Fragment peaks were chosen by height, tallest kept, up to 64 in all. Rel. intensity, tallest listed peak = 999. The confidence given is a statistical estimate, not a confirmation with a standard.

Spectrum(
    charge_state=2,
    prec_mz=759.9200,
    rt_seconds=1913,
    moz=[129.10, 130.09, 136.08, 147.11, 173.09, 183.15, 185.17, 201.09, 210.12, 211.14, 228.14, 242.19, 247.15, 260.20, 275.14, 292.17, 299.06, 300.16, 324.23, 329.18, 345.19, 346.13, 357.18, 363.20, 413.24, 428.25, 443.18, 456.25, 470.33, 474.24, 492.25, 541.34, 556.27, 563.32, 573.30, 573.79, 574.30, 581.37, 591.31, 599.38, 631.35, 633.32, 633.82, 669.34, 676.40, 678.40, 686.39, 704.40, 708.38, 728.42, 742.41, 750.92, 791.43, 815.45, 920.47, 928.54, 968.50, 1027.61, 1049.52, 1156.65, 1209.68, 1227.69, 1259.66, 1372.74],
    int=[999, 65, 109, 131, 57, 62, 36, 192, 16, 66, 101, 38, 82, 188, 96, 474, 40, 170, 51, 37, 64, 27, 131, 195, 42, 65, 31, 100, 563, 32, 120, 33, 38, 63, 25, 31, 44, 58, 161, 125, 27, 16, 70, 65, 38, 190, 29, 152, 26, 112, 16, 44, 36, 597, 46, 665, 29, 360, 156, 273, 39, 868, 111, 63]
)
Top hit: YKAEVLSEEPILK, probability 0.90
Modifications: none
Elemental formula: C70H115N15O22
Calculated monoisotopic mass: 1517.8341 Da
Matched intensity: 90%
Bonds covered: 12 of 12
Neutral mass: 1517.825 Da
Residues whose order the peaks leave open: none
Peak labels:
- y(1)-H2O, 129.10
- y(1)-NH3, 130.09
- imm(Y), 136.08
- y(1), 147.11
- int. AE-CO, 173.09
- int. PI-CO, 183.15
- int. AE, 201.09
- int. PI, 211.14
- y(2)-H2O, 242.19
- y(2), 260.20
- b(2)-NH3, 275.14
- b(2), 292.17
- int. AEV, 300.16
- int. PIL, 324.23
- int. KAE, 329.18
- b(3)-H2O, 345.19
- int. SEE, 346.13
- b(3), 363.20
- int. AEVL, 413.24
- int. KAEV, 428.25
- int. SEEP, 443.18
- y(4), 470.33
- b(4)-H2O, 474.24
- b(4), 492.25
- a(5), 563.32
- b(5)-H2O, 573.30
- b(10)++, 573.79
- y(5)-H2O, 581.37
- b(5), 591.31
- y(5), 599.38
- a(6), 676.40
- y(12)++, 678.40
- b(6)-H2O, 686.39
- b(6), 704.40
- y(6), 728.42
- p-H2O++, 750.92
- b(7), 791.43
- y(7), 815.45
- b(8), 920.47
- y(8), 928.54
- y(9), 1027.61
- b(9), 1049.52
- y(10), 1156.65
- y(11)-H2O, 1209.68
- y(11), 1227.69
- b(11), 1259.66
- b(12), 1372.74

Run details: The origin of the sample is Homo sapiens. Fragmentation technique: HCD.